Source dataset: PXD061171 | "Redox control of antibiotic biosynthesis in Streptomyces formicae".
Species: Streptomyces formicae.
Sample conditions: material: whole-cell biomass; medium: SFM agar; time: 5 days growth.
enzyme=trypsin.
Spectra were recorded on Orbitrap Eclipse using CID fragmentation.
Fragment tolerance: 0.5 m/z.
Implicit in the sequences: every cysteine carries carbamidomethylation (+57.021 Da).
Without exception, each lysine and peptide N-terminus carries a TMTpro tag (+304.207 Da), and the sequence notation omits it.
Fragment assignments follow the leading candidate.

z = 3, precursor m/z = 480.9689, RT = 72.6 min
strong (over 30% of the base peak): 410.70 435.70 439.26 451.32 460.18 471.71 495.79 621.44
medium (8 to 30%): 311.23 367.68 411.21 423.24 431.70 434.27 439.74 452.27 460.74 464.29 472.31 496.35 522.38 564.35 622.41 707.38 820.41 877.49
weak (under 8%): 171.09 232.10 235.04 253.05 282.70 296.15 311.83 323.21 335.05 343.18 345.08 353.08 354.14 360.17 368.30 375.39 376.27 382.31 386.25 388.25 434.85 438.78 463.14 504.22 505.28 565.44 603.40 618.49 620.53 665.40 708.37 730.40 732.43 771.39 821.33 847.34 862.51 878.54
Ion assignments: y1 = 451.32 | y2 = 564.35 | y2(2+) = 282.70 | y3 = 621.44 | y3(2+) = 311.23 | y4(2+) = 367.68 | b4 = 707.38 | b5 = 820.41 | b5(2+) = 410.70 | b6 = 877.49 | b6(2+) = 439.26 | b7(2+) = 495.79 | y1-17 = 434.27 | y3-18 = 603.40 | y1 iso1 = 452.27 | y2 iso1 = 565.44 | y3 iso1 = 622.41 | b4 iso1 = 708.37 | b5 iso1 = 821.33 | b6 iso1 = 878.54
Call: SDSLIGLK (prob. 0.99)
Modifications: only the fixed ones
Theoretical neutral mass: 1439.8845 Da
Intensity explained: 58%
Cleavages seen: 4 of 7
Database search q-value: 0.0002
From protein: DNA-directed RNA polymerase subunit beta' (rpoC, A0ABY3WDV2)
Protein positions: 1230-1237
Taxon: Streptomyces formicae
Precursor neutral mass: 1439.885 Da
Order not shown by the fragments: S1-L4